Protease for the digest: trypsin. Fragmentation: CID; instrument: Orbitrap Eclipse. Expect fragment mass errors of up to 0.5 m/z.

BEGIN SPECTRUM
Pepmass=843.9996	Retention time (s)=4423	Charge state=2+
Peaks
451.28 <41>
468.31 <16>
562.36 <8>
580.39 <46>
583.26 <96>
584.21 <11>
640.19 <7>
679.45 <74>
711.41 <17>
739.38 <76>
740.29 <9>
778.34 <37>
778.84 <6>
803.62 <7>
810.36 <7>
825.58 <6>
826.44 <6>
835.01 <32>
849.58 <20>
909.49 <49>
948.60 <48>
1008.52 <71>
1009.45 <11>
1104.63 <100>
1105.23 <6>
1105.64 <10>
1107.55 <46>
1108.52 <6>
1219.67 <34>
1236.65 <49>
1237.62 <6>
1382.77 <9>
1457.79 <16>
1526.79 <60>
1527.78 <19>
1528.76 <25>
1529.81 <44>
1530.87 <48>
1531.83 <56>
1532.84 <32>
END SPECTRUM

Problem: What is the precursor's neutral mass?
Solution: 1685.985 Da, found by subtracting 1.00728 from the m/z and multiplying the difference by 2.

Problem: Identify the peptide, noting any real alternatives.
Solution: (tmtpro)-YDGVVAVVEK(tmtpro)
How sure: high, 99%

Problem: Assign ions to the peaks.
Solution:
451.28: y1+ +K(tmtpro)
580.39: y2+ +E
679.45: y3+ +V
778.34: y4+ +V
849.58: y5+ +A
948.60: y6+ +V
1104.63: y8+ +GV
1219.67: y9+ +D
468.31: b1+ +(tmtpro)-Y
583.26: b2+ +D
640.19: b3+ +G
739.38: b4+ +V
909.49: b6+ +VA
1008.52: b7+ +V
1107.55: b8+ +V
1236.65: b9+ +E
562.36: y2-H2O+
711.41: a4+
810.36: a5+
835.01: precursor-H2O++
584.21: b2+ iso1
740.29: b4+ iso1
1009.45: b7+ iso1
1108.52: b8+ iso1
1237.62: b9+ iso1

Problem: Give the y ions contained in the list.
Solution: y1, y2, y3, y4, y5, y6, y8 and y9.

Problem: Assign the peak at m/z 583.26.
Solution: For m/z 583.26, the assignment is b2+: the first 2 residues (YD), charge 1+.

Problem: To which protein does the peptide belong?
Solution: Protein PhoH2 (KY5_5154, A0A291QEY8), residues 454 to 463; the same sequence is also encoded elsewhere (other genes: 1).